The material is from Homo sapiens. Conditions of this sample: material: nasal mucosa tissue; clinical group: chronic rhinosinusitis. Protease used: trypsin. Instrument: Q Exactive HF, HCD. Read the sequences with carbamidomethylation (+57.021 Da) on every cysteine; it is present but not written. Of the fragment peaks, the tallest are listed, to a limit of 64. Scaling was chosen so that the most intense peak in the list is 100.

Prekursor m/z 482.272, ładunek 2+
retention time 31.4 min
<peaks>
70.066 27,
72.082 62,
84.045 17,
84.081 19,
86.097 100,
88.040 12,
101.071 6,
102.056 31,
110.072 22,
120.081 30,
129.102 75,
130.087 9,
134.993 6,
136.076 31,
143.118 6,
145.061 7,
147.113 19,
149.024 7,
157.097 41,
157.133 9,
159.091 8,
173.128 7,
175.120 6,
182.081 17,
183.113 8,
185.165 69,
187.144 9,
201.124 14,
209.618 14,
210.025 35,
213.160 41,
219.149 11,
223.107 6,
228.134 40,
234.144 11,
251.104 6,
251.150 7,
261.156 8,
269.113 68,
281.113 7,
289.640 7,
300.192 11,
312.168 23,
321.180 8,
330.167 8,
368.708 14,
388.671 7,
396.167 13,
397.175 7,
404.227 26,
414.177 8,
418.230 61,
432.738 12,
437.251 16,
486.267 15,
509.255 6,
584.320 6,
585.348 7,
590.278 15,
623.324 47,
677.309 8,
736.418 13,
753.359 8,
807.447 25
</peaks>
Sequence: GVALHRPDV (prob. 0.98)
Elemental formula: C42H70N14O12; Matched intensity: 42%; Observed mass: 962.529 Da; Specificity: one end was not made by the enzyme; Residues whose order the peaks leave open: G1-V2, P7-V9
Ions assigned:
immonium P: 70.066
immonium V: 72.082
immonium L/I: 86.097
immonium D: 88.040
immonium H: 110.072
a2: 129.102
b2: 157.097
b3: 228.134
int LH: 251.150
y5^2+: 312.168
y3: 330.167
y6^2+: 368.708
y7^2+: 404.227
y4: 486.267
y5: 623.324
y7: 807.447